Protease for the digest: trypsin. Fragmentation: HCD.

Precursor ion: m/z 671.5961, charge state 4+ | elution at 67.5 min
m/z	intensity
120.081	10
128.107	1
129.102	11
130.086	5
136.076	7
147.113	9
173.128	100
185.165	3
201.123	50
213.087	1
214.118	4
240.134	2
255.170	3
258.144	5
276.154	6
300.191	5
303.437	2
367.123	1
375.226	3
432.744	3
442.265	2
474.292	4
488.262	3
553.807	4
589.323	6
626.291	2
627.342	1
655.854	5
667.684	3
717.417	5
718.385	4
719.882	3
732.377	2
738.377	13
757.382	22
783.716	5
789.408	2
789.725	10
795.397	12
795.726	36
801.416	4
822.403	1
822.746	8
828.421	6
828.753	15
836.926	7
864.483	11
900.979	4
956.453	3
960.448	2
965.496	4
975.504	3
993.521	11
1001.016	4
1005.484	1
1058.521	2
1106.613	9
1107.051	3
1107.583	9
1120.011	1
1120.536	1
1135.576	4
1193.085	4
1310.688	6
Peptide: SLVNGPDAEKAYQGFLEFKDVVEK
Probability: 0.99
Formula: C122H187N29O39 | Calculated mass: 2682.3541 Da | Precursor error: +0.4 ppm | Explained intensity: 79%
Labelled peaks:
120.081 → Imm-F
129.102 → y1-H2O+
130.086 → y1-NH3+
136.076 → Imm-Y
147.113 → y1+
173.128 → a2+
201.123 → b2+
213.087 → internal PD
214.118 → internal VN
258.144 → y2-H2O+
276.154 → y2+
300.191 → b3+
375.226 → y3+
432.744 → y7++
442.265 → internal KDVV
474.292 → y4+
488.262 → y8-H2O++
553.807 → y9++
589.323 → y5+
627.342 → y10++
655.854 → y11++
667.684 → y17+++
717.417 → y6+
719.882 → y12++
738.377 → y19+++
757.382 → y20+++
795.397 → y21+++
801.416 → y13++
828.421 → y22+++
828.753 → y22+++ M+1
836.926 → y14++
864.483 → y7+
900.979 → y15++
965.496 → y16++
975.504 → y8-H2O+
993.521 → y8+
1001.016 → y17++
1058.521 → y18++
1106.613 → y9+
1107.051 → y19++
1135.576 → y20++
1310.688 → y11+